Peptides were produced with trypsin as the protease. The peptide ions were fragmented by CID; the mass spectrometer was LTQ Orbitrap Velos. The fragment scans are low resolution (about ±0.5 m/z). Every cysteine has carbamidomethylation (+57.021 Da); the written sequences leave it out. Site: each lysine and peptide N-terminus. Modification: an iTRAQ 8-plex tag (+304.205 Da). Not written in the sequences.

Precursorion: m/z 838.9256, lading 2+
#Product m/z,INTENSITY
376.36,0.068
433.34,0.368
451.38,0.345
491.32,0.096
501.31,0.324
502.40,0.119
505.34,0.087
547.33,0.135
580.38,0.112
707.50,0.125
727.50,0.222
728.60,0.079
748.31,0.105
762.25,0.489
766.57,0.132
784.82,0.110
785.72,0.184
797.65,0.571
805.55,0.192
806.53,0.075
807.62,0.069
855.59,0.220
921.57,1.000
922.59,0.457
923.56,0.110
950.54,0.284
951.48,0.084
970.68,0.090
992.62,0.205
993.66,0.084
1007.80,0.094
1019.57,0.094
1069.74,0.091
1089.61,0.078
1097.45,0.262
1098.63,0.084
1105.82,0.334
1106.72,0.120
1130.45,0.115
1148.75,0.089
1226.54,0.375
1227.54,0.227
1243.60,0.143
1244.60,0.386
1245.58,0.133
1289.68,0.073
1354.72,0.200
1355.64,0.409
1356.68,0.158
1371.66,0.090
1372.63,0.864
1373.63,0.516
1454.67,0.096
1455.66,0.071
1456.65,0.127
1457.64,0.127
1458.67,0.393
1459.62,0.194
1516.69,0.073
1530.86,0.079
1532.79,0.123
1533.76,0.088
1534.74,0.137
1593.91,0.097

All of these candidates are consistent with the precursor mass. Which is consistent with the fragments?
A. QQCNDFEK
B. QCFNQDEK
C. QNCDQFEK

Answer: C (QNCDQFEK). b and y ions matched: 8 for A, 6 for B and 13 for C.

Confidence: 99%
Explained peaks: 451.38 is y1 | 580.38 is y2 | 727.50 is y3 | 855.59 is y4 | 970.68 is y5 | 1244.60 is y7 | 433.34 is b1 | 547.33 is b2 | 707.50 is b3 | 950.54 is b5 | 1097.45 is b6 | 1226.54 is b7 | 728.60 is y3 13C | 951.48 is b5 13C | 1098.63 is b6 13C | 1227.54 is b7 13C | 1245.58 is y7 13C